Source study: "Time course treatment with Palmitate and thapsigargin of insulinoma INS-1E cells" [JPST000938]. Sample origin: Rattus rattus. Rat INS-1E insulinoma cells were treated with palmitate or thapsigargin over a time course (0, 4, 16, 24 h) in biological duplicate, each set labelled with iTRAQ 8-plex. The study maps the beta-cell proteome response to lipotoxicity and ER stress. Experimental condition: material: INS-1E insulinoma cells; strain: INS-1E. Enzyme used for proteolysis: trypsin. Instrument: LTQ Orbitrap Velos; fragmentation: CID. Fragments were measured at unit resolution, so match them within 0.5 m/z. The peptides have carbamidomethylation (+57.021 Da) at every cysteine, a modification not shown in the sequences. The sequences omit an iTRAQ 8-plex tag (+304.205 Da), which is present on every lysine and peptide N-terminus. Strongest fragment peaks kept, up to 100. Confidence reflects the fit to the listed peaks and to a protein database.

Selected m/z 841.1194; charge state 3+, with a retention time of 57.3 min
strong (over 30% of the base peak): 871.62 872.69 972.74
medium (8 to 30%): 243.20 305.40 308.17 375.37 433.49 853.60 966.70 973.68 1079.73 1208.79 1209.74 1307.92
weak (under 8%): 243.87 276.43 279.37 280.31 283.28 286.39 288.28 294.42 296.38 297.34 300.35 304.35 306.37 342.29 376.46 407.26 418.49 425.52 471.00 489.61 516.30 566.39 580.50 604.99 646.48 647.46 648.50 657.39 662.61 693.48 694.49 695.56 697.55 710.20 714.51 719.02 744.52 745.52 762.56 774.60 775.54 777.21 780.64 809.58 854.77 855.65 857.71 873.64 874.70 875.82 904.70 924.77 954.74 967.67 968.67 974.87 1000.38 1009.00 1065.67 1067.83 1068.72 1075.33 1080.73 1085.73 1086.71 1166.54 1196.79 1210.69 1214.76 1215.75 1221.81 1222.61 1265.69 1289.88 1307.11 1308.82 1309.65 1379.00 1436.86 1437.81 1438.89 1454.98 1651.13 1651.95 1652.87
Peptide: QFLSGELEVELTPQGTLAER
Confidence: 99%
Modified residues: only the fixed ones; Calculated monoisotopic mass: 2520.3378 Da; Share of listed intensity explained: 66%; Bond coverage: 14 of 19; Source protein: Succinyl-CoA:3-ketoacid coenzyme A transferase 1, mitochondrial (Oxct1, B2GV06); Residues: 125-144; Observed mass: 2520.336 Da
Peak annotations: y2 (304.35), y3 (375.37), y3 isotope (376.46), b1 (433.49), b2 (580.50), y6 (646.48), b10(2+) (719.02), b4-18 (762.56), y7 (774.60), b11(2+) (775.54), b4 (780.64), y8-18 (853.60), y8-18 isotope (854.77), y8 (871.62), y8 isotope (872.69), y9-18 (954.74), b6 (966.70), b6 isotope (967.67), y9 (972.74), y9 isotope (973.68), b7 (1079.73), b7 isotope (1080.73), y10 (1085.73), y10 isotope (1086.71), y11-18 (1196.79), b8 (1208.79), b8 isotope (1209.74), y11 (1214.76), y11 isotope (1215.75), b9-18 (1289.88), b9 (1307.92), b9 isotope (1308.82), b10 (1436.86), b10 isotope (1437.81), b12 (1651.13)